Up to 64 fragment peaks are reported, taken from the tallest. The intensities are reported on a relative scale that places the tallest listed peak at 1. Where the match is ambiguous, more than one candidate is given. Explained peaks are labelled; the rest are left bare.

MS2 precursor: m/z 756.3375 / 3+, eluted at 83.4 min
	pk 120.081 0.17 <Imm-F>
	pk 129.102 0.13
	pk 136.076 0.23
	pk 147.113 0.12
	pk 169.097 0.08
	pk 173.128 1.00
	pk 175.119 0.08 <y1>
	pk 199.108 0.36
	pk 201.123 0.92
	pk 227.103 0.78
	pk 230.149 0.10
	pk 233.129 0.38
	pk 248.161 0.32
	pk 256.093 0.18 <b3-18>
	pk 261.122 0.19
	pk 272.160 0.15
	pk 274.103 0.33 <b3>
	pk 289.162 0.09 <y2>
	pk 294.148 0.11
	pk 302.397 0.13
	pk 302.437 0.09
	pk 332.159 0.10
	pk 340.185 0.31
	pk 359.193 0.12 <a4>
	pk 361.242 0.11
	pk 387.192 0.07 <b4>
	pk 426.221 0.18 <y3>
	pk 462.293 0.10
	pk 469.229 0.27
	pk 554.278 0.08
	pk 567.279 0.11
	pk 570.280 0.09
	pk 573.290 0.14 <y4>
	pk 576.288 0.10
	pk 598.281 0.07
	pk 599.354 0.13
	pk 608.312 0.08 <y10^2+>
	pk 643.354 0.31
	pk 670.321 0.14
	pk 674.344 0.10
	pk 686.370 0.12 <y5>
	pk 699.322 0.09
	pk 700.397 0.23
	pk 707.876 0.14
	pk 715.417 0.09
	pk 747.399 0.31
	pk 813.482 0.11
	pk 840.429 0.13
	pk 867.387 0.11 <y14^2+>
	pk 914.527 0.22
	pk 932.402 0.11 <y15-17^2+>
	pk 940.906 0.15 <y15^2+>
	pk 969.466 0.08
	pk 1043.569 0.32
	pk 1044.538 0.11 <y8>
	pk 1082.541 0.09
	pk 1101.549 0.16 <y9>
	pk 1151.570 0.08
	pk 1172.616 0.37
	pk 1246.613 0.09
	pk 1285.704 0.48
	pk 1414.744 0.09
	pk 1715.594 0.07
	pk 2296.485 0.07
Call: ASDIFC(cam)DNENGPNFLFHNR (confidence 99%)
Modified residues: carbamidomethylation on C6
Chemical formula: C98H139N29O32S
Calculated mass: 2265.9862 Da
Explained intensity: 18%
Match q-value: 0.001
From protein: Cartilage acidic protein 1 (CRTAC1, Q9NQ79)
Taxon: Homo sapiens
Residues whose order the peaks leave open: A1-D3, C6-E9, P12-F14

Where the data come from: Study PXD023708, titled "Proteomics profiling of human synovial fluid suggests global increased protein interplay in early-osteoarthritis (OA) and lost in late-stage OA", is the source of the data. Sample organism: Homo sapiens. Recorded for this sample: material: synovial fluid; clinical group: knee osteoarthritis. The proteins were cleaved with trypsin. Setup: Q Exactive HF-X, HCD.